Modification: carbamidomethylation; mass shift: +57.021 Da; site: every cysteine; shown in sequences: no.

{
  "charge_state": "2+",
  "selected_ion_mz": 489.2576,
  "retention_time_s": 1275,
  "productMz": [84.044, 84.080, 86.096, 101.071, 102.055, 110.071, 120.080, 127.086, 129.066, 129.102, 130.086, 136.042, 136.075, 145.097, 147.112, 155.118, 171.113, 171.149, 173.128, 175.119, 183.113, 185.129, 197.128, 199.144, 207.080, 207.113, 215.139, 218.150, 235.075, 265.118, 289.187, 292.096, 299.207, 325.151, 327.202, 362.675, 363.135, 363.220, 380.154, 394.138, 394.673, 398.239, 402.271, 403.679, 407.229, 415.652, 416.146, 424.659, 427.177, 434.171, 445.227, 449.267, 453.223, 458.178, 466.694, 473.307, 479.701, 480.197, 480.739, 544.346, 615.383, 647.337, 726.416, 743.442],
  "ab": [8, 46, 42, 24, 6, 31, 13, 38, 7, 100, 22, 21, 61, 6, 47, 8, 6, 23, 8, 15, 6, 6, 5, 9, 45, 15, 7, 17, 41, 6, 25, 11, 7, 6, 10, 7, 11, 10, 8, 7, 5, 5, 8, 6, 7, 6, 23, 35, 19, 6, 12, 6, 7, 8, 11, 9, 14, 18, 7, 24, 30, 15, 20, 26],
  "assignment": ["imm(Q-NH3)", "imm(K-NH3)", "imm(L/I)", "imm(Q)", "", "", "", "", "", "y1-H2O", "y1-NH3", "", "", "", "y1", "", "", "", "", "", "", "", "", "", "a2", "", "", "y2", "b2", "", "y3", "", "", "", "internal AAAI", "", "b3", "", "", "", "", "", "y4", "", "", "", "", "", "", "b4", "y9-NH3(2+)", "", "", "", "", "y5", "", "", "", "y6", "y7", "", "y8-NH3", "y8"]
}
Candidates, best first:
* AM[Dioxidation]QAAAIAAK [85%]
Modifications: dioxidation on M2
Molecular formula: C40H72N12O14S
Calculated monoisotopic mass: 976.5012 Da
Mass error: -0.5 ppm
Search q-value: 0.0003
Measured neutral mass: 976.501 Da
Order not fixed by the main ion series: A1-M2

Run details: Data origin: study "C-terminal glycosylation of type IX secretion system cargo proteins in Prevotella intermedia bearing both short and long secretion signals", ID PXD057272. organism=Prevotella intermedia ATCC 25611 = DSM 20706. Recorded for this sample: strain: ATCC 25611; medium: brain-heart infusion and tryptic soy broth with hemin, vitamin K and cysteine; time: 24 h growth. For digestion, trypsin was used. The measurements were made on Orbitrap Fusion Lumos.